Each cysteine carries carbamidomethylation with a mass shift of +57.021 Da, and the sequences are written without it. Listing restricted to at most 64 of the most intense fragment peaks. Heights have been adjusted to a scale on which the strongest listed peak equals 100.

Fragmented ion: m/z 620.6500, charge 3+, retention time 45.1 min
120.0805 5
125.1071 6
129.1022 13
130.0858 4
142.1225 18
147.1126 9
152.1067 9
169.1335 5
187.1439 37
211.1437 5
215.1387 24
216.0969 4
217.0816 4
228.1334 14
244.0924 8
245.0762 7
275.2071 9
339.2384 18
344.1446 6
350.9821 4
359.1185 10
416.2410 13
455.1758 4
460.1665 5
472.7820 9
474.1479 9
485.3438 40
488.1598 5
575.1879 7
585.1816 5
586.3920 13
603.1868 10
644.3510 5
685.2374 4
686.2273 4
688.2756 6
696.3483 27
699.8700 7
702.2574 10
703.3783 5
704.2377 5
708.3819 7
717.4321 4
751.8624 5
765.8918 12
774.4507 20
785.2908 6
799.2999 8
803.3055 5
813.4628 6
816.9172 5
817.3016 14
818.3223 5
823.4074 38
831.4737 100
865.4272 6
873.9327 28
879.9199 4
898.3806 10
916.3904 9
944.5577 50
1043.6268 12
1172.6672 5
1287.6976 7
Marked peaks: [(147.1126, "y1"), (275.2071, "y2"), (485.3438, "y4"), (586.3920, "y5"), (717.4321, "y6"), (774.4507, "y7"), (831.4737, "y8"), (416.2410, "y8(2+)"), (944.5577, "y9"), (472.7820, "y9(2+)"), (1043.6268, "y10"), (1172.6672, "y11"), (1287.6976, "y12"), (644.3510, "y12(2+)"), (708.3819, "y13(2+)"), (765.8918, "y14(2+)"), (823.4074, "y15(2+)"), (873.9327, "y16(2+)"), (215.1387, "b2"), (688.2756, "b6"), (916.3904, "b8"), (129.1022, "y1-H2O"), (130.0858, "y1-NH3"), (813.4628, "y8-H2O"), (699.8700, "y13-NH3(2+)"), (898.3806, "b8-H2O"), (187.1439, "a2"), (211.1437, "internal PL"), (216.0969, "internal DQ-CO"), (217.0816, "internal TD"), (228.1334, "internal LGG"), (244.0924, "internal DQ"), (245.0762, "internal DE"), (339.2384, "internal PLK"), (344.1446, "internal DEV"), (359.1185, "internal DDQ"), (460.1665, "internal TDDQ"), (474.1479, "internal DDQD"), (488.1598, "internal DQDE")]
Putative peptide: LTDDQDEVLGGMTPLKK (confidence 0.99)
PTMs: none; Chemical formula: C79H134N20O29S; Calculated mass: 1858.9346 Da; Backbone bonds with an ion: 15 of 16; From protein: N-acetylglucosamine-6-sulfatase (GNS, P15586); Residues: 53-69; Species: Homo sapiens; Measured neutral mass: 1858.928 Da; Order taken from the database: P14-L15

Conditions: Taxonomy: Homo sapiens. Ion dissociation was performed by HCD.